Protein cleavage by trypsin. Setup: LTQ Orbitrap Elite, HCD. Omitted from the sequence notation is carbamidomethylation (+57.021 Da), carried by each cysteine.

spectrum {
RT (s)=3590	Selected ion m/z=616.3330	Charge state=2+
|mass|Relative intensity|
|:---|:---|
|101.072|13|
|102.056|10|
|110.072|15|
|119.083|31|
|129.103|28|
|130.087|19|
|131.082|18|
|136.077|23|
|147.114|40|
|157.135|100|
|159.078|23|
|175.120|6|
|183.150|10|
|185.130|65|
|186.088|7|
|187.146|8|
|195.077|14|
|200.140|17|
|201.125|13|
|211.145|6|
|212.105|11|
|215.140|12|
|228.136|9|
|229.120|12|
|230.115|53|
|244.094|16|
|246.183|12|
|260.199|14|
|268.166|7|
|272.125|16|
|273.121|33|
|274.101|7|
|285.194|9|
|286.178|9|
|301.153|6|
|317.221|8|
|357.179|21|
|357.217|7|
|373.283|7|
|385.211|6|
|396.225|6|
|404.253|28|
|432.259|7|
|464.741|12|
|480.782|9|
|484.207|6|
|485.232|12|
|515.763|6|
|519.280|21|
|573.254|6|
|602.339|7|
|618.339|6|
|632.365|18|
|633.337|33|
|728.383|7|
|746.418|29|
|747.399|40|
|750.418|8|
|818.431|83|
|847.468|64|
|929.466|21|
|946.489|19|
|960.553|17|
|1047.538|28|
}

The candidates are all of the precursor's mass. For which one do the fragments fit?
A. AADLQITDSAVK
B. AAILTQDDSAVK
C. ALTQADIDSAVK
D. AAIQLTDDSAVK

Choice C (ALTQADIDSAVK).

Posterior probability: 0.99
Fragment assignments:
147.114 y1
246.183 y2
317.221 y3
404.253 y4
519.280 y5
632.365 y6
747.399 y7
818.431 y8
946.489 y9
1047.538 y10
185.130 b2
286.178 b3
129.103 y1-18
130.087 y1-17
929.466 y9-17
464.741 y9-18(2+)
515.763 y10-17(2+)
268.166 b3-18
396.225 b4-18
157.135 a2
187.146 int LT-28
201.125 int DI-28
212.105 int TQ-18
215.140 int LT
229.120 int DI
230.115 int TQ
301.153 int TQA
101.072 imm Q
Apparently also in the isolation window: SANITISNSIGR/2 at m/z 616.84, with b2 159.078, y1 175.120, b3 273.121, y4 432.259, y6 633.337, y7 746.418, y8 847.468, y9 960.553